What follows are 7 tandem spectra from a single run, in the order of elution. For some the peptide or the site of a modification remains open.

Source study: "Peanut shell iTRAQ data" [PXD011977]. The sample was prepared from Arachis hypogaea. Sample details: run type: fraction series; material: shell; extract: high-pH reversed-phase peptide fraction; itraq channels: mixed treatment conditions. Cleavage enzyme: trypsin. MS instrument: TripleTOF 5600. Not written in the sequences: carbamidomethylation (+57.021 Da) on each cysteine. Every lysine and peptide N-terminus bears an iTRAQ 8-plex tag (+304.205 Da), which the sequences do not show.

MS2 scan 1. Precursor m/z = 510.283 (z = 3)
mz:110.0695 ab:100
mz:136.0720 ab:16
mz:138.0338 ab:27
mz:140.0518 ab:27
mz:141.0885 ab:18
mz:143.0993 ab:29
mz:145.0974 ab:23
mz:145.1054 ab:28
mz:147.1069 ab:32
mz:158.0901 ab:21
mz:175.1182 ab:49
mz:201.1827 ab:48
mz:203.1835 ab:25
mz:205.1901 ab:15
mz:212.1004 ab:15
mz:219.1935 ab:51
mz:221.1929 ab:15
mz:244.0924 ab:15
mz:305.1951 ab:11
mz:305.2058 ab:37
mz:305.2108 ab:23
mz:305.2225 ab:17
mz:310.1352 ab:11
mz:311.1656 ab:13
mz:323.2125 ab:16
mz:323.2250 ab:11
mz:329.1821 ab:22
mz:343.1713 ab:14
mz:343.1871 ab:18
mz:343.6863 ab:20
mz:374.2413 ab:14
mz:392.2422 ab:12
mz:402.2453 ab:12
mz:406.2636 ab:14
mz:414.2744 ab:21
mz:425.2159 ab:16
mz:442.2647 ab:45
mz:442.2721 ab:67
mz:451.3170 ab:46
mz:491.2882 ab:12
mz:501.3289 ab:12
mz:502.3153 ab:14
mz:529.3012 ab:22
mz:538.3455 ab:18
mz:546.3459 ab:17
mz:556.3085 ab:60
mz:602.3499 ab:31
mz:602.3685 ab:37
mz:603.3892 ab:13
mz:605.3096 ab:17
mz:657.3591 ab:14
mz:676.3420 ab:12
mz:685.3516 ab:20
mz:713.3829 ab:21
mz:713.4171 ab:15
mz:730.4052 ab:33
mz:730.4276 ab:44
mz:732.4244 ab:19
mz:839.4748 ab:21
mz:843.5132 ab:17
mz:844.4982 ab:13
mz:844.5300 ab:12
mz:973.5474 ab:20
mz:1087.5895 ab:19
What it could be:
  HNEIQTVNIR isolated at M+1: very low, 35%
  HNEIQ[+0.9840]TVNIR: very low, 30%
Assigned peaks under the best match: 110.07 is imm(H); 158.09 is y1-17; 175.12 is y1; 305.21 is tag ion; 329.18 is internal QTV; 343.19 is b3^2; 343.69 is b3^2 M+1; 402.25 is y3; 414.27 is a1; 442.26 is internal IQTV; 442.27 is b1; 556.31 is b2; 602.37 is y5; 657.36 is a3; 685.35 is b3; 713.38 is y6-17; 730.43 is y6; 843.51 is y7

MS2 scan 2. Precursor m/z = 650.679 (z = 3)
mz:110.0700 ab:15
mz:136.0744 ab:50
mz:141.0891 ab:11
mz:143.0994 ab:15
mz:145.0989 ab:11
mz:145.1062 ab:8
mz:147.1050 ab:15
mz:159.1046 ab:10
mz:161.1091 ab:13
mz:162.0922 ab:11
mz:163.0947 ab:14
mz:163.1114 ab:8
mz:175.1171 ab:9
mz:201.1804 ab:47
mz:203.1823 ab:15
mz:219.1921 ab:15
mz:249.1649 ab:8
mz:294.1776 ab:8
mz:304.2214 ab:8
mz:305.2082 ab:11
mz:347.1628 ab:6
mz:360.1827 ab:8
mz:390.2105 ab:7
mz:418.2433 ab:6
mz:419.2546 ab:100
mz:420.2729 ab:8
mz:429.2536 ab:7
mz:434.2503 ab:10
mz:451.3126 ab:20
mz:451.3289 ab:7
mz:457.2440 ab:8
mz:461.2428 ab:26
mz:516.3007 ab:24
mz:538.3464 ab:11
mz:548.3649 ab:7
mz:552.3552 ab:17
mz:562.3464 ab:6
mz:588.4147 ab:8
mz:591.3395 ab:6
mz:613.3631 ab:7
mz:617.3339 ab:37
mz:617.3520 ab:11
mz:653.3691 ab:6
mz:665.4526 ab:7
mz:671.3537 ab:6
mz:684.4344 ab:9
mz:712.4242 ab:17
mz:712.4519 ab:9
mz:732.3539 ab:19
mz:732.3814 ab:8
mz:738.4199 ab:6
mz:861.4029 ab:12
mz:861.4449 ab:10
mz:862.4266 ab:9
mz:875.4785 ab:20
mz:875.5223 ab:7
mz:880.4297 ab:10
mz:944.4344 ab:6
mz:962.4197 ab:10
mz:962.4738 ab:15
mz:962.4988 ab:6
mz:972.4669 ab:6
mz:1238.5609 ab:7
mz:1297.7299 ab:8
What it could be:
  NPPVYITEN[+0.9840]GVAQSR: fairly high, 90%
Monoisotopic mass: 1949.0161 Da
Assigned peaks: 136.07 is imm(Y); 175.12 is y1; 294.18 is internal PPV; 305.21 is tag ion; 390.21 is y3; 419.25 is b1; 457.24 is internal PPVY; 461.24 is y4; 516.30 is b2; 613.36 is b3; 617.33 is y6; 684.43 is a4; 712.42 is b4; 732.35 is y7; 861.40 is y8; 875.48 is b5; 944.43 is y9-18

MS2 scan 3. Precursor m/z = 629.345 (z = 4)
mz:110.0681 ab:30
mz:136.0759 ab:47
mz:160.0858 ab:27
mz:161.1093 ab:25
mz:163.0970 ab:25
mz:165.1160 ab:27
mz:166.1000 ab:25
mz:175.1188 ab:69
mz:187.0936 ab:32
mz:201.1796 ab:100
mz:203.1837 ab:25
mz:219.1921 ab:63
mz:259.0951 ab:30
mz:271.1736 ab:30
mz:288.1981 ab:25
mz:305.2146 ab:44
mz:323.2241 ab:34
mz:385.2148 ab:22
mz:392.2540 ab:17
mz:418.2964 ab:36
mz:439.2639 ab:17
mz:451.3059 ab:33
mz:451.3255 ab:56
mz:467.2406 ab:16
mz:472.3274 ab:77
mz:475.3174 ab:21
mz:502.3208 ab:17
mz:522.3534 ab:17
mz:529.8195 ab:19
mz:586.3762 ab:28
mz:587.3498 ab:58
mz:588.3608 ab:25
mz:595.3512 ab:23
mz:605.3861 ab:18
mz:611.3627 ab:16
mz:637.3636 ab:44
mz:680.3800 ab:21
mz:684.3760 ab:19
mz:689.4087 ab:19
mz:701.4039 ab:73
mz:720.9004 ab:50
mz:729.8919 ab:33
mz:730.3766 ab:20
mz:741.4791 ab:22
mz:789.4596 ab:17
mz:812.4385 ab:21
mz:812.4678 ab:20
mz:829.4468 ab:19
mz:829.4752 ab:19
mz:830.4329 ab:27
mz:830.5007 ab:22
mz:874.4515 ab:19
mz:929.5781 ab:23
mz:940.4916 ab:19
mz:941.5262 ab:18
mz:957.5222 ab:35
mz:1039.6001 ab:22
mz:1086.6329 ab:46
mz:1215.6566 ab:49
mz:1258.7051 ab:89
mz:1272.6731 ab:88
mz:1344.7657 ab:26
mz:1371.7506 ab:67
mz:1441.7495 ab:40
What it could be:
  SGRPGVVEEGVSVQQNN[+0.9840]ALLR: fairly high, 90%
  SGRPGVVEEGVSVQQN[+0.9840]NALLR: very low, 5%
Monoisotopic mass: 2513.3505 Da; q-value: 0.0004; From protein: Btz domain-containing protein (Ahy_A07g037368, A0A445CIL1)
Assigned peaks under the best match: 175.12 is y1; 271.17 is y2-17; 288.20 is y2; 305.21 is tag ion; 472.33 is y4; 587.35 is y5; 684.38 is y6-17; 701.40 is y6; 720.90 is b12-18^2; 729.89 is b12^2; 812.44 is y7-17; 829.45 is y7; 940.49 is y8-17; 957.52 is y8; 1086.63 is b8; 1215.66 is b9; 1272.67 is b10; 1371.75 is b11; 1441.75 is b12-17

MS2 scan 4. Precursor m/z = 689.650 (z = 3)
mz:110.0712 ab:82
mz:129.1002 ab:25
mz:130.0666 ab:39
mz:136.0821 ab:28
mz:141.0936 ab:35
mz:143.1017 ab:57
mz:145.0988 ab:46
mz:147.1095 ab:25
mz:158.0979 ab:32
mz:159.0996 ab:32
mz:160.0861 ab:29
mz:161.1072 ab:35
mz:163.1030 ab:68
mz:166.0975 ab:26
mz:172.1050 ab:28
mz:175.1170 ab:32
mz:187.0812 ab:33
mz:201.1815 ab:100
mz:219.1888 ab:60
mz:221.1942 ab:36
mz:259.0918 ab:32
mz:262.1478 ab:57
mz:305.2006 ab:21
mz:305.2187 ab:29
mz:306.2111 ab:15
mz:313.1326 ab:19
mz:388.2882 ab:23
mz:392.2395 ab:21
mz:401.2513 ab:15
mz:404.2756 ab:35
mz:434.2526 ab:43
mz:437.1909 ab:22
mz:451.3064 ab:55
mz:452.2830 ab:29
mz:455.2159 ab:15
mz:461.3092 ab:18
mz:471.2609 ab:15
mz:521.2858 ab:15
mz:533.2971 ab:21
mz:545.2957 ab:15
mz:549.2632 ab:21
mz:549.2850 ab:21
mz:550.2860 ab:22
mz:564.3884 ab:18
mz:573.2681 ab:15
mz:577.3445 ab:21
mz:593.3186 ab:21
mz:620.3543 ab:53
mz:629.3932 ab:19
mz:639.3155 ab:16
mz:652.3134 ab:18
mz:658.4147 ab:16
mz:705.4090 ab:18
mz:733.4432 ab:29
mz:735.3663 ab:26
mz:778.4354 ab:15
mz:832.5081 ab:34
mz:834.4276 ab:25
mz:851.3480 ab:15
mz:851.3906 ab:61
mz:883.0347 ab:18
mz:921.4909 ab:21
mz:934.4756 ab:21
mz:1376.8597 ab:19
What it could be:
  EN[+0.9840]WVNMHSMQQDSR: low, 50%
Assigned peaks: 110.07 is imm(H); 175.12 is y1; 262.15 is y2; 434.25 is b1; 521.29 is a2; 549.29 is b2; 652.31 is b8^2; 735.37 is b3; 834.43 is b4

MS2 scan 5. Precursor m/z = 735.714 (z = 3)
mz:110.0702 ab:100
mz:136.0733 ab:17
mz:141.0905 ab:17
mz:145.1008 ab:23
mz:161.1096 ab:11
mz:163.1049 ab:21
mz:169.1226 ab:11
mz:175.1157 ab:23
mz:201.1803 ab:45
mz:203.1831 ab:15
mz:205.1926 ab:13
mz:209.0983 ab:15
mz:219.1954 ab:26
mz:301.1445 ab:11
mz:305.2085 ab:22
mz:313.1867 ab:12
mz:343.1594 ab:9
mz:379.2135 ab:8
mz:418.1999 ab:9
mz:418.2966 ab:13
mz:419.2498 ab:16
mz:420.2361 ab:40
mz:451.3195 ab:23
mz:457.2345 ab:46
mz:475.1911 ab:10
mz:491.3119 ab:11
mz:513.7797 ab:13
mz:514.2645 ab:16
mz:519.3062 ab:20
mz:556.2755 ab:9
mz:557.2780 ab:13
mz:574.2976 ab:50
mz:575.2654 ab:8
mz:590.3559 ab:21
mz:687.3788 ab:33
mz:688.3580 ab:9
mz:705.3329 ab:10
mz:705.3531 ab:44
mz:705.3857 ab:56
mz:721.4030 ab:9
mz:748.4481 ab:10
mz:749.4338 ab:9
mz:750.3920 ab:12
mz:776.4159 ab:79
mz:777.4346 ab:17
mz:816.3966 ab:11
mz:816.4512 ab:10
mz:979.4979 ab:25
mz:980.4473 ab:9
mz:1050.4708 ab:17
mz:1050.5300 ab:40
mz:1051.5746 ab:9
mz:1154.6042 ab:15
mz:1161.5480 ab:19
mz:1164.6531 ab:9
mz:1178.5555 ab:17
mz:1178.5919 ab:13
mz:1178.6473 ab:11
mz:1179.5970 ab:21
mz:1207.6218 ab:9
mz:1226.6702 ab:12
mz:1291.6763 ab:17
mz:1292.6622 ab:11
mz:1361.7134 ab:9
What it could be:
  DVAN[+0.9840]AHIQAYEIPSASGR isolated at M+1: fairly high, 90%
Monoisotopic mass: 2203.1176 Da
Assigned peaks: 110.07 is imm(H); 136.07 is imm(Y); 175.12 is y1; 313.19 is internal IQA; 379.21 is internal HIQ; 420.24 is b1; 457.23 is b6^2; 491.31 is a2; 513.78 is b7^2; 519.31 is b2; 556.28 is y6-18; 557.28 is y6-17; 574.30 is y6; 590.36 is b3; 687.38 is y7; 688.36 is b4-17; 705.39 is b4; 750.39 is y14^2; 776.42 is b5; 979.50 is y9; 1050.53 is y10; 1154.60 is b8; 1161.55 is y11-17; 1178.59 is y11; 1179.60 is y11 M+1; 1207.62 is b9-18; 1291.68 is y12

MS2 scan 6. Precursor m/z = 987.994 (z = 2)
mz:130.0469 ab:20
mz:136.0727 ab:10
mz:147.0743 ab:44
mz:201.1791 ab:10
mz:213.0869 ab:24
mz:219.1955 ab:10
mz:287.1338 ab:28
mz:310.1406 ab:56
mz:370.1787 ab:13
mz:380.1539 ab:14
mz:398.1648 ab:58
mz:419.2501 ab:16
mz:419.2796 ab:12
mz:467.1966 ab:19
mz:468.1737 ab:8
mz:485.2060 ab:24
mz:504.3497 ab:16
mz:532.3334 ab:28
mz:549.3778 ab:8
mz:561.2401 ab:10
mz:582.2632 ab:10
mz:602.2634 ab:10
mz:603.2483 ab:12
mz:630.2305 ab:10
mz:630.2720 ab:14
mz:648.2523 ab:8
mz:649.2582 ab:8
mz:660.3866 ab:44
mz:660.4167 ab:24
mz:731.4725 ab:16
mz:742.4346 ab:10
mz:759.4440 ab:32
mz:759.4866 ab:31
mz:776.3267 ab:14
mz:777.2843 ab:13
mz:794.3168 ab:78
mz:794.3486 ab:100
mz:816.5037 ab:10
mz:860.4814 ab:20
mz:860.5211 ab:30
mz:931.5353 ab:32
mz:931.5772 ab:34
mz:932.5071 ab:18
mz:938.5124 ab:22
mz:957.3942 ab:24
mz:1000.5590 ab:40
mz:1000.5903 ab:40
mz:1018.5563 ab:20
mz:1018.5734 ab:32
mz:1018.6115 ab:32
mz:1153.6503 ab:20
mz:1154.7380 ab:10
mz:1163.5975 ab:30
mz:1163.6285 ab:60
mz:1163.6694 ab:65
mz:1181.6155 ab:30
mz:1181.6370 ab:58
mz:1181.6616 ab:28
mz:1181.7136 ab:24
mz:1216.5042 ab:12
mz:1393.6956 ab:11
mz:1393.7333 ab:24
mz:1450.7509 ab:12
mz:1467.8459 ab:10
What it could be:
  NLQVTASYPDGQSYQ: high, 99%
Monoisotopic mass: 1973.9637 Da; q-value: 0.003
Assigned peaks: 130.05 is y1-17; 136.07 is imm(Y); 147.07 is y1; 310.14 is y2; 398.16 is internal PDGQ; 419.25 is b1; 504.35 is a2; 532.33 is b2; 582.26 is y5; 648.25 is internal PDGQSY; 660.39 is b3; 742.43 is b4-17; 776.33 is y7-18; 777.28 is y7-17; 794.32 is y7; 860.52 is b5; 931.54 is b6; 957.39 is y8; 1000.56 is b7-18; 1018.57 is b7; 1163.63 is b8-18; 1181.64 is b8; 1216.50 is y11; 1393.73 is b10; 1450.75 is b11

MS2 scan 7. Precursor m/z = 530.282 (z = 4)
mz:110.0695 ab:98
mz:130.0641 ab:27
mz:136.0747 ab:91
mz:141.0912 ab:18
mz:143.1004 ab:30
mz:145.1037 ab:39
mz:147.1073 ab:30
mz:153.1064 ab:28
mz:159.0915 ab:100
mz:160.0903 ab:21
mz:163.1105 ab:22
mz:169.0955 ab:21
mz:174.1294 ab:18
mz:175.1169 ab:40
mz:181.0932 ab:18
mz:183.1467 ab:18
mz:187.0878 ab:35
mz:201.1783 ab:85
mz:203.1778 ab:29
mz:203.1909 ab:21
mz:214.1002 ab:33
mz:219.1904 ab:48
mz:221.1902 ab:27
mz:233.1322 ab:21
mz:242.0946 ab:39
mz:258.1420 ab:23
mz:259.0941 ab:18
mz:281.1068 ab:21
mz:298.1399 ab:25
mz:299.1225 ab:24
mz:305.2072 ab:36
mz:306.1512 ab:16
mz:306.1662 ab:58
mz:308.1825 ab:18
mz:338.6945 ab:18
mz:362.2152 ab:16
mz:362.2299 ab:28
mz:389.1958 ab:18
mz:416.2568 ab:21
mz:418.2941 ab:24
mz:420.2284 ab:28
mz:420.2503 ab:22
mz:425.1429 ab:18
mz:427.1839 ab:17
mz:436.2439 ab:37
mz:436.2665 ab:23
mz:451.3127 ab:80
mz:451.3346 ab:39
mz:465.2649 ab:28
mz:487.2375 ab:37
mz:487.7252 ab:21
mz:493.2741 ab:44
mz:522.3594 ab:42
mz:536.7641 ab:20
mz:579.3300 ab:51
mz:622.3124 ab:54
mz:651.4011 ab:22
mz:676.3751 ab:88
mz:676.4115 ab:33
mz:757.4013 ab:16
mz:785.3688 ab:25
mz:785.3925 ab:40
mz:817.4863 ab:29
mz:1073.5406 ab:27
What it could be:
  GMEYWPTPAEEAK isolated at M+1: high, 99%
Monoisotopic mass: 2116.0761 Da; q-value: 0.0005
Assigned peaks: 136.07 is imm(Y); 159.09 is imm(W); 298.14 is internal PAE; 362.23 is b1; 451.31 is y1; 493.27 is b2; 522.36 is y2; 622.31 is b3; 651.40 is y3; 785.37 is b4